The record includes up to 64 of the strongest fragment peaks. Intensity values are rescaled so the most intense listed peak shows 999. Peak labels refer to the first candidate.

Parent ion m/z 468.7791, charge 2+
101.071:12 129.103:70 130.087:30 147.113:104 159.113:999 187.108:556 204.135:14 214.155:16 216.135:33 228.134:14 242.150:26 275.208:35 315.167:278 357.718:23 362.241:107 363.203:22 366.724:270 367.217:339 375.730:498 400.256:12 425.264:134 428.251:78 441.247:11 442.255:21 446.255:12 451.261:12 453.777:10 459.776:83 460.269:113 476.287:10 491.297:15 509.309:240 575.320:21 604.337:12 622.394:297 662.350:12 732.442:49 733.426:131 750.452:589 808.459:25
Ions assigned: 101.071 -> imm. Q, 129.103 -> y1-H2O, 130.087 -> y1-NH3, 147.113 -> y1, 159.113 -> a2, 187.108 -> b2, 214.155 -> internal QL-CO, 216.135 -> internal SK, 228.134 -> internal VQ, 242.150 -> internal QL, 275.208 -> y2, 315.167 -> b3, 362.241 -> y3, 363.203 -> internal FSK, 366.724 -> y6-H2O^2, 367.217 -> y6-NH3^2, 375.730 -> y6^2, 400.256 -> a4, 425.264 -> y7^2, 428.251 -> b4, 459.776 -> precursor-H2O^2, 460.269 -> precursor-NH3^2, 476.287 -> internal LFSK, 491.297 -> y4-H2O, 509.309 -> y4, 575.320 -> b5, 622.394 -> y5, 662.350 -> b6, 732.442 -> y6-H2O, 733.426 -> y6-NH3, 750.452 -> y6
Call: SVQLFSKK
Confidence in the match: 0.99
Alternatives: nothing close
Precursor error: -0.4 ppm
Explained intensity: 97%
Bonds covered: 7 of 7
Residues the ladder does not order: none

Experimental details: Sample conditions: run type: standard. Frag. method: HCD. The sample consists of synthetic peptides.